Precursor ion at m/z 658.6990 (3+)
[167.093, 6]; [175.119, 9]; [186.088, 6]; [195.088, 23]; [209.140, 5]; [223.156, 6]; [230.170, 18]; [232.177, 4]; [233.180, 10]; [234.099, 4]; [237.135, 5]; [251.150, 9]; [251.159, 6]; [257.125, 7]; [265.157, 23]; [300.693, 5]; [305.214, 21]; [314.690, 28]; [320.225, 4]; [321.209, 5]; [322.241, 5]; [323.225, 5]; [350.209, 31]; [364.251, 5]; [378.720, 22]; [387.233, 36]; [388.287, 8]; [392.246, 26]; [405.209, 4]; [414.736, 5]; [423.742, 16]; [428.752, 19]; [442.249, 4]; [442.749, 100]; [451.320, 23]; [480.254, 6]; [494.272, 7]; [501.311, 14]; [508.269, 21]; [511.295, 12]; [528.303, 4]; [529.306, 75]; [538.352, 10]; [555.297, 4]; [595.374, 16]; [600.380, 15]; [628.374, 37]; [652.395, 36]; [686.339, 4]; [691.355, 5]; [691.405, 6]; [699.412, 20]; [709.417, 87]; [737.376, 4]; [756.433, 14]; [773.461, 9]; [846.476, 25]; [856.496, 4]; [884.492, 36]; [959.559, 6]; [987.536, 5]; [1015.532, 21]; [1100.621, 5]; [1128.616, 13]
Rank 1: [+304.2071]-SHVAGQMLHGGGSK[+304.2071]
Estimated confidence: 0.99
Also possible: none in contention
Elemental formula: C72[13C]14H142N22[15N]4O24S; Precursor mass error: -0.5 ppm; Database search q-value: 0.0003; Protein's organism: Rattus norvegicus; Residues whose order the peaks leave open: none
Fragment assignments:
| m/z | ion |
|---|---|
| 167.093 | internal-HG-CO |
| 186.088 | internal-GQ |
| 195.088 | internal-HG |
| 209.140 | internal-HV-CO |
| 223.156 | internal-LH-CO |
| 237.135 | internal-HV |
| 251.150 | internal-LH |
| 257.125 | internal-AGQ |
| 265.157 | b2²⁺ |
| 305.214 | cleaved tag |
| 314.690 | b3²⁺ |
| 350.209 | b4²⁺ |
| 364.251 | a1 |
| 378.720 | b5²⁺ |
| 392.246 | b1 |
| 414.736 | y6-H2O²⁺ |
| 423.742 | y6²⁺ |
| 442.749 | b6²⁺ |
| 451.320 | y1 |
| 501.311 | a2 |
| 508.269 | b7²⁺ |
| 511.295 | b2-H2O |
| 529.306 | b2 |
| 538.352 | y2 |
| 595.374 | y3 |
| 600.380 | a3 |
| 628.374 | b3 |
| 652.395 | y4 |
| 691.405 | y5-H2O |
| 699.412 | b4 |
| 709.417 | y5 |
| 756.433 | b5 |
| 846.476 | y6 |
| 856.496 | a6 |
| 884.492 | b6 |
| 959.559 | y7 |
| 987.536 | a7 |
| 1015.532 | b7 |
| 1100.621 | a8 |
| 1128.616 | b8 |

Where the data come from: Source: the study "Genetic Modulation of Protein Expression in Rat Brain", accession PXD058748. The analysed material came from Rattus norvegicus. Recorded for this sample: material: whole brain. Digestion was done with trypsin. These are HCD spectra acquired on Orbitrap Fusion.